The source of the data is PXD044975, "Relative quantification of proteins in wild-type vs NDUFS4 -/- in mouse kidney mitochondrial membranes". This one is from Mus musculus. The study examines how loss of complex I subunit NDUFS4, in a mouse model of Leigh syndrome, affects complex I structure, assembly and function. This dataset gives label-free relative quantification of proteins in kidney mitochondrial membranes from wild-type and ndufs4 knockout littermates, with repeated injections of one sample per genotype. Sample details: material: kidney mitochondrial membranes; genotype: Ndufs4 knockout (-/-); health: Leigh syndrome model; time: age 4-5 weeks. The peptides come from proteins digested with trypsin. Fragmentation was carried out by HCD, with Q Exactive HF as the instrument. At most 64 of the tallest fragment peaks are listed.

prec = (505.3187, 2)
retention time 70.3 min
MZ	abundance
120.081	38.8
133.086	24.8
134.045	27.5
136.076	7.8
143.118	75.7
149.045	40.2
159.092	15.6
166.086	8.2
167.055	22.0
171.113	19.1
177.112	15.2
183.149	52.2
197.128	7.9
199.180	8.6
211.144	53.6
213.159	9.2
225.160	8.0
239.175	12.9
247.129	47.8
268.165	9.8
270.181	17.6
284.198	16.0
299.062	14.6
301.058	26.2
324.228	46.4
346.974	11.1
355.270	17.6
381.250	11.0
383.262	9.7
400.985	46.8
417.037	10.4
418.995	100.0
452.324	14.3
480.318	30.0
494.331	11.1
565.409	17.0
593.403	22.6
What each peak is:
134.045	y1+
247.129	y2+
171.113	b2+
268.165	b3+
381.250	b4+
494.331	b5+
593.403	b6+
143.118	a2+
565.409	a6+
270.181	int(LVG)
284.198	int(GLL)
324.228	int(IPI)
480.318	int(PILVG)
Peptide: GIPILVGLLD (99%)
Mods: none | Chemical formula: C48H84N10O13 | Calculated monoisotopic mass: 1008.6219 Da | Backbone bonds with an ion: 7 of 9 | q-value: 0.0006 | Observed mass: 1008.623 Da | Cleavage: one end was not made by the enzyme | Residues whose order the peaks leave open: G1-I2, G7-L8